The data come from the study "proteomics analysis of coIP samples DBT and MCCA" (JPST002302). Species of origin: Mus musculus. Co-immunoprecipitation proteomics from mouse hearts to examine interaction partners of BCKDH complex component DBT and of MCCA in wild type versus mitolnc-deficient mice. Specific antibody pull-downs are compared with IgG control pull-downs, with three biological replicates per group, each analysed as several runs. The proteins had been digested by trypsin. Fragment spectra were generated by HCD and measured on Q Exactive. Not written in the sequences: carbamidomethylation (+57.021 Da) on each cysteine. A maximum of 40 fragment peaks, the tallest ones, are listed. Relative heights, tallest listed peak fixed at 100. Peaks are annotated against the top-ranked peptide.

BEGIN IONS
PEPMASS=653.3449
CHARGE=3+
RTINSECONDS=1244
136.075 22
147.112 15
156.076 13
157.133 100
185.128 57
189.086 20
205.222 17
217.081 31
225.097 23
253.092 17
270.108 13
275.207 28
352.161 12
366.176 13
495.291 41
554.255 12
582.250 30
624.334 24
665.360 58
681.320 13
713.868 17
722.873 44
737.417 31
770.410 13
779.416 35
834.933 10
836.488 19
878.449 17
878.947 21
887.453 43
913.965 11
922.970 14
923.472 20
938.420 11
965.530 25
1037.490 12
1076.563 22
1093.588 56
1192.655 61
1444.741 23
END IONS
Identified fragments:
ion	m/z
y1 +K	147.112
y2 +K	275.207
y4 +GY	495.291
y5 +E	624.334
y6 +L	737.417
y7 +V	836.488
y8 +E	965.530
y9 +Q	1093.588
y10 +V	1192.655
y11^2 +H	665.360
y12 +D	1444.741
y12^2	722.873
y13^2 +L	779.416
y15^2 +SE	887.453
y16^2 +A	922.970
b2 +LA	185.128
y9-17	1076.563
y12-18^2	713.868
y13-18^2	770.410
y14-18^2	834.933
y15-18^2	878.449
y15-17^2	878.947
y16-18^2	913.965
a2	157.133
int. SE-28	189.086
int. SE	217.081
int. DH-28	225.097
int. DH	253.092
int. DHV	352.161
int. LDH	366.176
imm Y	136.075
y16^2 isotope	923.472
Candidate sequences:
* LASELDHVQEVLEGYKK (near certain)
PTMs: none | Elemental formula: C87H140N22O29 | Calculated monoisotopic mass: 1957.0157 Da | Precursor error: -1.4 ppm | Intensity explained: 89% | Cleavages seen: 14 of 16 | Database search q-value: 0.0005 | Order not fixed by the main ion series: S3-E4, G14-Y15